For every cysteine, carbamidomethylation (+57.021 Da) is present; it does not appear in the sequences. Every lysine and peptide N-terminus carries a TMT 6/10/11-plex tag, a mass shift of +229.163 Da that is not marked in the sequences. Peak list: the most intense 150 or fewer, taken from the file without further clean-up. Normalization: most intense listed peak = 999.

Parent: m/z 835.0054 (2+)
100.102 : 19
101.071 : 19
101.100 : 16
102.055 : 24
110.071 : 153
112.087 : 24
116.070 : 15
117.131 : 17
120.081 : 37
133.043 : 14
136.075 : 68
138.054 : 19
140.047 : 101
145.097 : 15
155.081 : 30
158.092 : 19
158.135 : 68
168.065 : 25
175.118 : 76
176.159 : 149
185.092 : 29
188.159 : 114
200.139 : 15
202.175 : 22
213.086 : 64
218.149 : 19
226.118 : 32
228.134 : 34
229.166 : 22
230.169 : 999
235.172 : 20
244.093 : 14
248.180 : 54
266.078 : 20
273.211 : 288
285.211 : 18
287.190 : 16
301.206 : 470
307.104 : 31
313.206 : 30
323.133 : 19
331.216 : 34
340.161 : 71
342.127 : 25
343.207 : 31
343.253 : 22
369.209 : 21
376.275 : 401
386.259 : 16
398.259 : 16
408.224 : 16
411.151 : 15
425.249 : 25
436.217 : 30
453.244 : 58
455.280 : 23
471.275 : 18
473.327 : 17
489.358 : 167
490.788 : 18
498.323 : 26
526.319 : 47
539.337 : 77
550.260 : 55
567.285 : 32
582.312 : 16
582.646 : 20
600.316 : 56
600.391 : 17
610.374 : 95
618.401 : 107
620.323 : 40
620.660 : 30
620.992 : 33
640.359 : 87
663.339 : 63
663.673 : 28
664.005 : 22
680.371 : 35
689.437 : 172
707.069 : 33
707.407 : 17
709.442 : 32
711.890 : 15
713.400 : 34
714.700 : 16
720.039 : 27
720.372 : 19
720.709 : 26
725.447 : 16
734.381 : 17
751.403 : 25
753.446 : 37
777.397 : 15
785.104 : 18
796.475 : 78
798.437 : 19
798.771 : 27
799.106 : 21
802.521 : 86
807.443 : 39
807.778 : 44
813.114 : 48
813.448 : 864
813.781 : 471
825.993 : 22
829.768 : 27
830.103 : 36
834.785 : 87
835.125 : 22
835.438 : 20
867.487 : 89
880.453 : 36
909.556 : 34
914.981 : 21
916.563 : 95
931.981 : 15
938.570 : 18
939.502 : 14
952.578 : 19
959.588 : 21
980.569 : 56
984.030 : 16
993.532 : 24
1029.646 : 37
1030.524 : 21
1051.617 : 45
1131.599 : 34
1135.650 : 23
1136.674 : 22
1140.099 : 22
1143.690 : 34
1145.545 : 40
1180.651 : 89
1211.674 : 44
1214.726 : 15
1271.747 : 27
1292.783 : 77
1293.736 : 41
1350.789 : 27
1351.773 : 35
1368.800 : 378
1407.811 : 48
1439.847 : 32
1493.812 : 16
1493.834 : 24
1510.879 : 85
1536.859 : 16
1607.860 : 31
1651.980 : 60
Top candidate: APGANLNLAEIK, 0.99
Modifications: only the fixed ones
Molecular formula: C69[13C]8H131N17[15N]2O21
Bonds covered: 11 of 11
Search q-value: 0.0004
Precursor neutral mass: 1667.996 Da
Order taken from the database: none
Fragment annotation: 230.169 intact tag, 301.206 b1, 376.275 y1, 1368.800 y11, 273.211 a1, 689.437 y4, 489.358 y2, 618.401 y3, 916.563 y6, 1180.651 b10, 867.487 b7, 640.359 b5, 802.521 y5, 340.161 internal PGAN, 453.244 internal PGANL, 980.569 b8, 526.319 b4, 1293.736 b11, 753.446 b6, 1029.646 y7, 1351.773 y11-NH3, 1143.690 y8, 567.285 internal PGANLN, 226.118 internal PGA, 1271.747 y10, 1350.789 y11-H2O, 498.323 a4, 102.055 immonium E, 455.280 b3, 825.993 p-H2O++, 952.578 a8, 600.391 y3-H2O, 398.259 b2, 725.447 a6, 1214.726 y9

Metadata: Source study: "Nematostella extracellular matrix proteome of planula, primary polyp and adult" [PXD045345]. The sample is from Nematostella vectensis. Experimental condition: material: decellularized mesoglea (extracellular matrix). The peptides result from digestion with trypsin. Instrument = Q Exactive.